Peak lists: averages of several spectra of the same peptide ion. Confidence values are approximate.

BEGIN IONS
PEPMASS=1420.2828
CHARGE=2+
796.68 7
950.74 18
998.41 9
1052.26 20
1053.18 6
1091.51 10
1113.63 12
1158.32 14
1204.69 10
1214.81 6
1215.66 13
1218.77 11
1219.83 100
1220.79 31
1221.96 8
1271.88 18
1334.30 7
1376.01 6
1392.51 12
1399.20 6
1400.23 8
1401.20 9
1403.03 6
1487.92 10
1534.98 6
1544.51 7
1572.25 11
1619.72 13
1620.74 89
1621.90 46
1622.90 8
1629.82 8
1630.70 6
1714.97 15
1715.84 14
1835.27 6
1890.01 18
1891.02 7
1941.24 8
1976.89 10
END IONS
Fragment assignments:
950.74  y6
1219.83  y9 +PGD
1534.98  y12 +SLD
1091.51  b7
1204.69  b8 +L
1392.51  b10 +TS
1620.74  b12 +LD
1890.01  b15 +PGD
1976.89  b16 +S
1487.92  b11-H2O
1220.79  y9 M+1
1621.90  b12 M+1
1891.02  b15 M+1
Top hit: [+304.2054]-LEELGNMLTSLDPGDSIVVTK[+304.2054]
How sure: 0.90
Also possible: none found
Chemical formula: C110[13C]14H211N29[15N]2O41S; Monoisotopic mass: 2838.5510 Da; Backbone bonds with an ion: 7 of 20; Organism: Arabidopsis thaliana

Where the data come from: Sample origin: Arabidopsis thaliana. Fragmentation type: CID. MS2 resolution: low (0.5 m/z tolerance).